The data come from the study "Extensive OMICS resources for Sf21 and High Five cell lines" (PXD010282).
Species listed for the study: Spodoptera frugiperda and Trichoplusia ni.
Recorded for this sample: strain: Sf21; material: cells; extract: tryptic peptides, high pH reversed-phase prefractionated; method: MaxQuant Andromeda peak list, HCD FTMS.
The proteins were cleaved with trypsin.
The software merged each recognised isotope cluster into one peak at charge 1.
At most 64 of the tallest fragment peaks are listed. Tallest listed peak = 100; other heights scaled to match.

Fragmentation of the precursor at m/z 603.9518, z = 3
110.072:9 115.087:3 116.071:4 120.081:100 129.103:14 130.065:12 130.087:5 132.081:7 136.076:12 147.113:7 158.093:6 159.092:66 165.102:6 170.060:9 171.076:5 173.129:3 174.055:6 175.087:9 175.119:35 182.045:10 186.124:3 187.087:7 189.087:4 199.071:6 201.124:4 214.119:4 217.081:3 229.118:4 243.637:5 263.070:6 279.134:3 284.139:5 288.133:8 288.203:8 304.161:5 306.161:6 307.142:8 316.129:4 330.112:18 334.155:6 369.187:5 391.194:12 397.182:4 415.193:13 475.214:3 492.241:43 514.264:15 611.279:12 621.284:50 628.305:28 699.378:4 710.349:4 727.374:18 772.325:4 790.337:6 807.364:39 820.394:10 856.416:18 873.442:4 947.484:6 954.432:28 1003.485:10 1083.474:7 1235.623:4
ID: KGNDVNVEFWETSER
Confidence: secure
Could also be: none in contention
Modified residues: none
Error: +0.3 ppm
Bonds covered: 12 of 14
Source protein: Aminomethyltransferase (LOC118278202, A0A9R0F0L7)
Protein positions: 171-185
Neutral mass: 1808.834 Da
What each peak is: 175.12 [y1 +R], 304.16 [y2 +E], 391.19 [y3 +S], 492.24 [y4 +T], 621.28 [y5 +E], 807.36 [y6 +W], 954.43 [y7 +F], 1083.47 [y8 +E], 186.12 [b2 +KG], 415.19 [b4 +ND], 514.26 [b5 +V], 628.31 [b6 +N], 727.37 [b7 +V], 856.42 [b8 +E], 1003.49 [b9 +F], 158.09 [y1-17], 475.21 [y4-17], 790.34 [y6-17], 397.18 [b4-18], 611.28 [b6-17], 710.35 [b7-17], 699.38 [a7], 171.08 [int(TS-18)], 189.09 [int(TS)], 199.07 [int(SE-18)], 201.12 [int(VE-28)], 214.12 [int(VN)], 217.08 [int(SE)], 229.12 [int(VE)], 288.13 [int(WE-28)], 306.16 [int(FW-28)], 316.13 [int(WE)], 334.16 [int(FW)], 120.08 [imm(F)], 159.09 [imm(W)]